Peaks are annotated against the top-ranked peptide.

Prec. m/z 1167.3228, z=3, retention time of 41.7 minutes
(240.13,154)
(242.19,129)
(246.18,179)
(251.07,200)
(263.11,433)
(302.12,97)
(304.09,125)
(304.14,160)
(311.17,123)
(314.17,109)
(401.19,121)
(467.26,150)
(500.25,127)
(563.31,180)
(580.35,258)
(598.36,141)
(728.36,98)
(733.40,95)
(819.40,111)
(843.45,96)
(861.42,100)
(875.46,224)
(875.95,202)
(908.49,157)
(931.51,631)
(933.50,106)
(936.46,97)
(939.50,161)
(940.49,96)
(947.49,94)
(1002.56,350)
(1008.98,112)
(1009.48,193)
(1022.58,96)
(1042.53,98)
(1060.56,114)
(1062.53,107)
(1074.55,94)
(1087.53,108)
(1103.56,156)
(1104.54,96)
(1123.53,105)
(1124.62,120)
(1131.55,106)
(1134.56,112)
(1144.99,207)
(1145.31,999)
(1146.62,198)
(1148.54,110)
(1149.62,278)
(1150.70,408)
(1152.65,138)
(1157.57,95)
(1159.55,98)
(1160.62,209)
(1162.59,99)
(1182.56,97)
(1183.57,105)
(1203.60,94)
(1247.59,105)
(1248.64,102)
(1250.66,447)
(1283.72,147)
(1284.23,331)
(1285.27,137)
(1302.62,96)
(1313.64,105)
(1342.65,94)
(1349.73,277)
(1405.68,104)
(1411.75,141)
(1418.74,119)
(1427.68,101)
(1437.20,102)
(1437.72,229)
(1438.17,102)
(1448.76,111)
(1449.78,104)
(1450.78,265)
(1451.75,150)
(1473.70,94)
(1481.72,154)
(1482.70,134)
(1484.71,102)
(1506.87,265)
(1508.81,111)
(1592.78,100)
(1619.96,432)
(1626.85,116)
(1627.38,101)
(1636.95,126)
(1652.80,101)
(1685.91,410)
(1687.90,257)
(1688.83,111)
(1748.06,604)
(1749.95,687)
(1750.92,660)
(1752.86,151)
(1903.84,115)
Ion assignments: 246.18 y2 +VK, 563.31 y5 +STE, 733.40 y7 +GL, 931.51 y9 +PT, 1002.56 y10 +A, 1149.62 y11 +F, 1250.66 y12 +T, 1349.73 y13 +V, 875.46 y17^2, 939.50 y18^2 +K, 598.36 b7, 1506.87 b16, 1619.96 b17 +L, 1748.06 b18 +K, 1283.72 b26^2, 1685.91 y17-CH4SO, 580.35 b7-H2O, 1144.99 prec-CH4SO^3, 302.12 internal-PGM(ox), 304.14 internal-GM(ox)V, 401.19 internal-PGM(ox)V, 500.25 internal-PGM(ox)VV, 1145.31 prec-CH4SO^3 isotope, 1284.23 b26^2 isotope
Peptide call: IGGIGTVPVGRVETGILKPGM(ox)VVTFAPTGLSTEVK picked at isotope +3 [60%]; else IGGIGTVPVGRVETGILKP(ox)GMVVTFAPTGLSTEVK picked at isotope +3 [30%]
Source protein: Elongation factor 1-alpha (EF1-alpha, Q2V085)

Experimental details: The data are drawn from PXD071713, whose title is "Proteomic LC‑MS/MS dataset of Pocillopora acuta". Species sampled: Pocillopora acuta. The proteins had been digested by trypsin. Setup: Q Exactive HF, HCD.